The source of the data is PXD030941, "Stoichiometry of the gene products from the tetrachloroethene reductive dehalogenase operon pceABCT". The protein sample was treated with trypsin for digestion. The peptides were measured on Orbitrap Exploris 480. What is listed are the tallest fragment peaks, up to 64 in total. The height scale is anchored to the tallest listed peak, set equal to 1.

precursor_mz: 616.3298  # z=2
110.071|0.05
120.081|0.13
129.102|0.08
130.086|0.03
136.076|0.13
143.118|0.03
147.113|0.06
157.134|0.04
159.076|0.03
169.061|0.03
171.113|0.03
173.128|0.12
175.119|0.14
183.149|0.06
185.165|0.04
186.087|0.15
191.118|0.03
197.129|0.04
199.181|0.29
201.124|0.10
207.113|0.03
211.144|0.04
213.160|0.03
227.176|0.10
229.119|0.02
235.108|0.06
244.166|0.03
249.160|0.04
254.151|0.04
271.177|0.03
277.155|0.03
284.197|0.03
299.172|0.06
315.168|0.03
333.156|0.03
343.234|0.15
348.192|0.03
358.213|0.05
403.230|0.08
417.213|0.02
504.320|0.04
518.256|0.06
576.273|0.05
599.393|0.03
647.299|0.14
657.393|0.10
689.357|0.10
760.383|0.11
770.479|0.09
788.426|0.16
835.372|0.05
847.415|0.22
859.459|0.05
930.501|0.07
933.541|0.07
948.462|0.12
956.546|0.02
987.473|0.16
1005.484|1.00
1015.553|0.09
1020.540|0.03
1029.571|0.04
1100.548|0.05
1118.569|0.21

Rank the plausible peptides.
ILGTSIEDIDR
How sure: confident

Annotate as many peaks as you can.
143.118 → LG-CO internal
159.076 → GT internal
171.113 → LG internal
173.128 → SI-CO internal
175.119 → y1
199.181 → a2
201.124 → SI internal
227.176 → b2
229.119 → DI internal
284.197 → b3
403.230 → y3
518.256 → y4
647.299 → y5
760.383 → y6
847.415 → y7
948.462 → y8
987.473 → y9-H2O
1005.484 → y9
1100.548 → y10-H2O
1118.569 → y10
Probable second peptide in the scan: ANIYLGTGVPVK, 2+, precursor 616.36. Ions: y1 147.113, b2 186.087, b3 299.172, y3 343.234, y7 657.393, y8 770.479, y9 933.541